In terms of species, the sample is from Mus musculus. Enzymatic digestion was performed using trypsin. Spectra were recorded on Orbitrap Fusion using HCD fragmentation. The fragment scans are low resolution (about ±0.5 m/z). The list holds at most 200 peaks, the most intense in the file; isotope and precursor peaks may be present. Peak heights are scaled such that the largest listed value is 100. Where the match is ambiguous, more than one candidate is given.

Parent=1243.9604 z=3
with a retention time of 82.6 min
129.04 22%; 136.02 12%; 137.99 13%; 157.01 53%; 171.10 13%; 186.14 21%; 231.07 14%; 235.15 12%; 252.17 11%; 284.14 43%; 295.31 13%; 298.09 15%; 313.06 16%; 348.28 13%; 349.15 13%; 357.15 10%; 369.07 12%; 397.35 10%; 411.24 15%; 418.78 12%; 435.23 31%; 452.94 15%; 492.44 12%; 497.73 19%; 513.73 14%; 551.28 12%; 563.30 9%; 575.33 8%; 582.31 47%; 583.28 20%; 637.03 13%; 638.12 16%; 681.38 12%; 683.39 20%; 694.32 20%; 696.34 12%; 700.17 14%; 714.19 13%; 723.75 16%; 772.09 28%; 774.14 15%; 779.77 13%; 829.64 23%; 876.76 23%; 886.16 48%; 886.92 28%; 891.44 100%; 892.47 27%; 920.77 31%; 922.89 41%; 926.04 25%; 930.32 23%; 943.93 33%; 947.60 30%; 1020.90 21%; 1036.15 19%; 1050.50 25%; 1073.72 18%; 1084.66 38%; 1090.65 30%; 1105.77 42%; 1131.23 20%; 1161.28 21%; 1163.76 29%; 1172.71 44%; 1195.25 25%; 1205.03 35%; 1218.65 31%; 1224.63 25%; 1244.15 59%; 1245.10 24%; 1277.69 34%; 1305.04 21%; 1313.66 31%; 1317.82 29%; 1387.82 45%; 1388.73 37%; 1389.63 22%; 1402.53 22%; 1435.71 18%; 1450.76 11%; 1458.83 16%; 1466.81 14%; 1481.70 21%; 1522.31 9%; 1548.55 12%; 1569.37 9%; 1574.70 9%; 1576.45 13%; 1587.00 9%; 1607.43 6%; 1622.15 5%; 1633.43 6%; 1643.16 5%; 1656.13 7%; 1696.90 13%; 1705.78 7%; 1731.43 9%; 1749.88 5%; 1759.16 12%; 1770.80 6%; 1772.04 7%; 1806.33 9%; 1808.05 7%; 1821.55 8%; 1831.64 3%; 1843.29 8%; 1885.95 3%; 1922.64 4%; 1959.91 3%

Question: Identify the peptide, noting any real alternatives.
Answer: AVLLGKTPSSMENDSSNLDPSQAPSLAQPLVFSNSK (near certain)

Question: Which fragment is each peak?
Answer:
y1-H2O: 129.04
b2: 171.10
b3: 284.14
y3: 348.28
b4: 397.35
y4: 435.23
y5: 582.31
y5 13C: 583.28
y6: 681.38
b7: 683.39
y17²⁺: 886.16
y8: 891.44
y8 13C: 892.47
b18²⁺: 922.89
y18²⁺: 943.93
y10: 1090.65
y13: 1387.82
y14: 1458.83
y28-H2O²⁺: 1466.81
y30²⁺ or b31²⁺: 1574.70
y15: 1587.00
y17: 1770.80
y18: 1885.95
b19: 1959.91

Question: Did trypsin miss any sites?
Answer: 1 skipped, after K6.